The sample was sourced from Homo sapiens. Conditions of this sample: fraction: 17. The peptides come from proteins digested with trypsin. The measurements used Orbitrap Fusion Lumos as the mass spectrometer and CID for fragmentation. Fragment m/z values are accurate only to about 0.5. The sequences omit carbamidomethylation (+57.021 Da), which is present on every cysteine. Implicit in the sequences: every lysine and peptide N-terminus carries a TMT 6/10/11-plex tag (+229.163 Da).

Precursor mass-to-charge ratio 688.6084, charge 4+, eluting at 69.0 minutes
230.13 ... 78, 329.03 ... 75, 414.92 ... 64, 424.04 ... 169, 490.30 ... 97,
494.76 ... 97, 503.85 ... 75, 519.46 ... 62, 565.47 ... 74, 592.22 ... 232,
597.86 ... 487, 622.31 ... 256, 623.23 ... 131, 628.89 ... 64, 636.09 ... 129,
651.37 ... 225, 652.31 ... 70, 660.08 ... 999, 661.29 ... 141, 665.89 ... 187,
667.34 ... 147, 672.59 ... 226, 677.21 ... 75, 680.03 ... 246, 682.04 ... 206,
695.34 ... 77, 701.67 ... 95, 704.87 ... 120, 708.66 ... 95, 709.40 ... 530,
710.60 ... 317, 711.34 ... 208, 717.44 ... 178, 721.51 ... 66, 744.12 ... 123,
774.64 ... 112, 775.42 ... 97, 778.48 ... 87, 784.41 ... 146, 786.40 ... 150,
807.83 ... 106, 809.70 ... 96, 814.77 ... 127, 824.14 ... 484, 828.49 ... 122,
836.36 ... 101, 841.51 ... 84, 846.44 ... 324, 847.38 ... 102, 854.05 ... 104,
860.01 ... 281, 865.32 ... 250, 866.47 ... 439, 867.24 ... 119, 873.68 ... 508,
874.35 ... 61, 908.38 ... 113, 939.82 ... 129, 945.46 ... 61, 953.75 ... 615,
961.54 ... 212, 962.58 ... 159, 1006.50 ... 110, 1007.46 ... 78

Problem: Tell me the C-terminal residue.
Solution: Arginine, i.e. R.

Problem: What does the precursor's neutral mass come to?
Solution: It is 2750.404 Da, since (m/z − 1.00728) × 4 gives that value.

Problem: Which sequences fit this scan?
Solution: FLVQEDKPACVCHSGYVGAR 0.99

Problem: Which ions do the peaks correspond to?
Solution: b7 2+ = 660.08 | b12 2+ or y15 2+ = 953.75 | y7 = 709.40 | b11 2+ = 873.68 | y14 3+ = 597.86 | b10 2+ = 824.14 | y8 = 846.44 | y7 isotope = 710.60 | y6 = 622.31 | b6 = 961.54 | b4 or y13 2+ = 717.44 | b6 isotope = 962.58 | y6 isotope = 623.23 | b9 2+ = 744.12 | b5-H2O or y8-H2O = 828.49 | y9 = 1006.50 | y8 isotope = 847.38 | b2 = 490.30 | y9 isotope = 1007.46 | y9 2+ = 503.85 | y5 = 565.47

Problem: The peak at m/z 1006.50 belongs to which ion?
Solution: The ion observed at m/z 1006.50 is y9. It represents the last 9 residues (CHSGYVGAR), charge 1+.